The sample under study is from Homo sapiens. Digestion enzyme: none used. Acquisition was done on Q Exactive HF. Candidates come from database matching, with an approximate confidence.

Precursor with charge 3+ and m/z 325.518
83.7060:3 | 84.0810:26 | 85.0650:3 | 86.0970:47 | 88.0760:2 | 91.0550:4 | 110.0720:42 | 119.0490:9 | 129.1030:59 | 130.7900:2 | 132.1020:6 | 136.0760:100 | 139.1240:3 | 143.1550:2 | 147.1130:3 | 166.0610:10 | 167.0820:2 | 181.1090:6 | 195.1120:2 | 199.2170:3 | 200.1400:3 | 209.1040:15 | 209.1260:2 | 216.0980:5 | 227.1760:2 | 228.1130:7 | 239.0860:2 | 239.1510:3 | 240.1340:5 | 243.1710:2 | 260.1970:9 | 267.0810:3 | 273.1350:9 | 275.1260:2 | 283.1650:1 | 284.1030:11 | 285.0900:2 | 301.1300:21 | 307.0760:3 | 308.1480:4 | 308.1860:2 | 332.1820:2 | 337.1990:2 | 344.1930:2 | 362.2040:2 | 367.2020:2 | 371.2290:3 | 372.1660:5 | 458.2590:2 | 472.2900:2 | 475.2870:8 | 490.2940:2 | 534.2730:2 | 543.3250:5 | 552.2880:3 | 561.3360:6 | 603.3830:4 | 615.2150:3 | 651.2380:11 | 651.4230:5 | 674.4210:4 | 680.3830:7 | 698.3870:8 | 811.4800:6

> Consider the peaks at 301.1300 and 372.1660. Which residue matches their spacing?
Difference 71.0360, in line with alanine (A) (residue mass 71.0371).

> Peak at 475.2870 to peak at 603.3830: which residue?
The match is lysine (K): gap 128.0960, residue mass 128.0950.

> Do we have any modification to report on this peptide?
No, there is none to report.

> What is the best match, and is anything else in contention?
YHAKSQKL
Confidence: 99%

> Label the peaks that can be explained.
mz,ion
132.1020,y1
260.1970,y2
475.2870,y4
603.3830,y5
674.4210,y6
811.4800,y7
301.1300,b2
372.1660,b3
243.1710,y2-NH3
371.2290,y3-NH3
458.2590,y4-NH3
273.1350,a2
181.1090,internal HA-CO
200.1400,internal AK
209.1040,internal HA
216.0980,internal SQ
337.1990,internal HAK
344.1930,internal KSQ
472.2900,internal KSQK
84.0810,imm. K-NH3
86.0970,imm. L/I
110.0720,imm. H
136.0760,imm. Y

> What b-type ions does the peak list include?
b2 and b3.

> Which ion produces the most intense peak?
At m/z 136.0760: imm. Y, corresponding to the immonium ion of tyrosine.

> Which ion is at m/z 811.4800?
m/z 811.4800 represents y7, namely the last 7 residues (HAKSQKL), charge 1+.

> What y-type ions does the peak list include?
y1, y2, y4, y5, y6 and y7.